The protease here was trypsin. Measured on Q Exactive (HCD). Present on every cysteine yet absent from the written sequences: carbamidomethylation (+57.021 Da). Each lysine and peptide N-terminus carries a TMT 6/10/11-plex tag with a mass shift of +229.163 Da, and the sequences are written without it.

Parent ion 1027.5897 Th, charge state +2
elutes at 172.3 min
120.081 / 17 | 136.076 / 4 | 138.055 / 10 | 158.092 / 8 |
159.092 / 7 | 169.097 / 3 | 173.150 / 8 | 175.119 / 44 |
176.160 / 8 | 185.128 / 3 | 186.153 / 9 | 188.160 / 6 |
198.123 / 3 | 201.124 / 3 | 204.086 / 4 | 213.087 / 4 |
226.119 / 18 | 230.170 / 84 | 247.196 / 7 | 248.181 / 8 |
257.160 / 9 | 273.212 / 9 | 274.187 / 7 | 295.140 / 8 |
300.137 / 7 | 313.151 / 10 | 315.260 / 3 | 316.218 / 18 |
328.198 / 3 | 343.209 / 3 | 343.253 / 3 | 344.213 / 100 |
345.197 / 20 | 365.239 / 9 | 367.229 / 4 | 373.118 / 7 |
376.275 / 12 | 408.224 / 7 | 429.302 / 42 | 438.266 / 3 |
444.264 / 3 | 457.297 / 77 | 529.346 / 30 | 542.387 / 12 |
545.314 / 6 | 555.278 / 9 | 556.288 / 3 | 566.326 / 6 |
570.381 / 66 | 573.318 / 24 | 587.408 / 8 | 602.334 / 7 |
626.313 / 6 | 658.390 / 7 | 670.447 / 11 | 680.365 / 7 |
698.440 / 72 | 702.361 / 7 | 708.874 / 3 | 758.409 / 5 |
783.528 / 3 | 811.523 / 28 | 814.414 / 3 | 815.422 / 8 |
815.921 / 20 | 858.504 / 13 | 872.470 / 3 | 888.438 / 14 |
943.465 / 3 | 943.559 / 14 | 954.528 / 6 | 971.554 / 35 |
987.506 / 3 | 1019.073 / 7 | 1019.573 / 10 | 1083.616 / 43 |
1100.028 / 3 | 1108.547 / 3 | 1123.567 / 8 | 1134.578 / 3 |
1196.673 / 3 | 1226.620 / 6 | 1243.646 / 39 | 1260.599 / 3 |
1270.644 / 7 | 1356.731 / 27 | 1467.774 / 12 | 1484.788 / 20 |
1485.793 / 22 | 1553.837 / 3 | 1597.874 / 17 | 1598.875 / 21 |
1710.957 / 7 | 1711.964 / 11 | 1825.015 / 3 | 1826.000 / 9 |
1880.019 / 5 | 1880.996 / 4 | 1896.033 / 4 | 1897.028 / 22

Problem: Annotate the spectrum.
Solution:
y1-NH3: 158.092
y1: 175.119
AL internal: 185.128
PQ-CO internal: 198.123
SL internal: 201.124
PQ internal: 226.119
cleaved tag: 230.170
y2-NH3: 257.160
y2: 274.187
PQS-H2O internal: 295.140
PQS internal: 313.151
a1: 316.218
y3-NH3: 328.198
b1: 344.213
a2: 429.302
b2: 457.297
y5: 529.346
a3: 542.387
PQSLE internal: 555.278
b3: 570.381
PQSLEA internal: 626.313
y6: 658.390
a4: 670.447
b4: 698.440
a5: 783.528
b5: 811.523
y8: 858.504
a6: 943.559
b6-NH3: 954.528
b6: 971.554
prec-NH3++: 1019.073
prec-NH3++ iso1: 1019.573
y10: 1083.616
b8: 1196.673
y11-NH3: 1226.620
y11: 1243.646
y12: 1356.731
y13-NH3: 1467.774
y13: 1484.788
y13 iso1: 1485.793
y14: 1597.874
y14 iso1: 1598.875
y15: 1710.957
y15 iso1: 1711.964

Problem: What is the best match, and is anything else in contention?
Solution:
  NLLQLCPQSLEALAVR: confident

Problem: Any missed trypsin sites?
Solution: It has none.